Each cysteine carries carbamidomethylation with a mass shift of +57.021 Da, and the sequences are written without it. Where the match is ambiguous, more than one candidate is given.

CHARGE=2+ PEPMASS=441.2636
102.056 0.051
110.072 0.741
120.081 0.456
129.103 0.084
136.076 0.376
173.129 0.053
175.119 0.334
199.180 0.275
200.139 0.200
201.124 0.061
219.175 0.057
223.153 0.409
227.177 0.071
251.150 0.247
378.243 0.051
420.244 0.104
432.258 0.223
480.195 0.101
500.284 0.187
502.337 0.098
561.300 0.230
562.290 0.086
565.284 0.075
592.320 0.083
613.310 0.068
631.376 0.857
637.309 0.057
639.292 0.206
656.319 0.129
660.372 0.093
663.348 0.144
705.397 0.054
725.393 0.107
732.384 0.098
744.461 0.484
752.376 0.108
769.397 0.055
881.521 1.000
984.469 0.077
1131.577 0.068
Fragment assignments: 175.12 -> y1, 502.34 -> y4, 631.38 -> y5, 744.46 -> y6, 251.15 -> b2, 223.15 -> a2, 432.26 -> prec-H2O(2+), 881.52 -> prec, 199.18 -> internal-IL-CO, 227.18 -> internal-IL, 102.06 -> imm(E), 110.07 -> imm(H)
Likeliest peptide: HIETILR 95%
Mods: none; Theoretical neutral mass: 880.5131 Da; Mass error: -0.5 ppm; Share of listed intensity explained: 58%; Bonds covered: 4 of 6; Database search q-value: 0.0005; From protein: DNA-directed RNA polymerase subunit beta' (rpoC, Q9HWC9); Position in protein: 1252-1258; Neutral mass: 880.513 Da; Order taken from the database: T4-L6

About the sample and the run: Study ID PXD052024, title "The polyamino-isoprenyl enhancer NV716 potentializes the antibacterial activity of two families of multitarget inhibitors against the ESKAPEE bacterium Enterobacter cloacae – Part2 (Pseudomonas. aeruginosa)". The sample is from Pseudomonas aeruginosa BWHPSA046. Experimental condition: strain: PAO1; material: total cell lysate; extract: streptavidin enrichment of desthiobiotin-clicked proteins. The peptides come from proteins digested with trypsin. Measurements were performed with Q Exactive Plus as the instrument. The peak lists were processed by MaxQuant, which moves fragments of known charge to their 1+ m/z.